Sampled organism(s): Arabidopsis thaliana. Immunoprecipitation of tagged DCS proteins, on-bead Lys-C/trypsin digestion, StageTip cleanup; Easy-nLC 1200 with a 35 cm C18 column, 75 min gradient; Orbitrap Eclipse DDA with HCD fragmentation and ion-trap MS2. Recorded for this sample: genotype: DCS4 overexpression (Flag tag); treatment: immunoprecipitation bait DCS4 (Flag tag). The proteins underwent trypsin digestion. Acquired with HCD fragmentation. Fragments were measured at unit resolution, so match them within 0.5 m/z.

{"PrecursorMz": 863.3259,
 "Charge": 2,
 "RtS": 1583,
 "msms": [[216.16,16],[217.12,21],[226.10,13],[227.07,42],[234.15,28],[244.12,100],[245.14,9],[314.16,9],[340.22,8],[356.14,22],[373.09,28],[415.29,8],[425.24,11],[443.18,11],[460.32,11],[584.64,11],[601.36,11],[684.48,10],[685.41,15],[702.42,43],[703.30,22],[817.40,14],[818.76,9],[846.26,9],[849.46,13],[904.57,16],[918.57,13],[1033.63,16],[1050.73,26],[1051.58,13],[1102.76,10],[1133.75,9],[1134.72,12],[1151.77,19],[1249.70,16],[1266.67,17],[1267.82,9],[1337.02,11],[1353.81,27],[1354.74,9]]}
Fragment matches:
- 234.15: y2
- 702.42: y6
- 849.46: y7
- 425.24: y7^2
- 1050.73: y9
- 1151.77: y10
- 1266.67: y11
- 1353.81: y12
- 244.12: b2
- 373.09: b3
- 460.32: b4
- 217.12: y2-NH3
- 684.48: y6-H2O
- 685.41: y6-NH3
- 226.10: b2-H2O
- 227.07: b2-NH3
- 356.14: b3-NH3
- 443.18: b4-NH3
- 216.16: a2 or y2-H2O
- 703.30: y6 iso1
- 1051.58: y9 iso1
- 1267.82: y11 iso1
- 1354.74: y12 iso1
Top candidate: DQESDTSNFHDSETN, very high
Monoisotopic mass: 1724.6398 Da
Precursor mass error: -1.5 ppm
Share of listed intensity explained: 73%
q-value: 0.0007
Organism: Arabidopsis thaliana
Neutral mass: 1724.637 Da
Residues whose order the peaks leave open: D1-Q2, S7-N8, H10-E13, T14-N15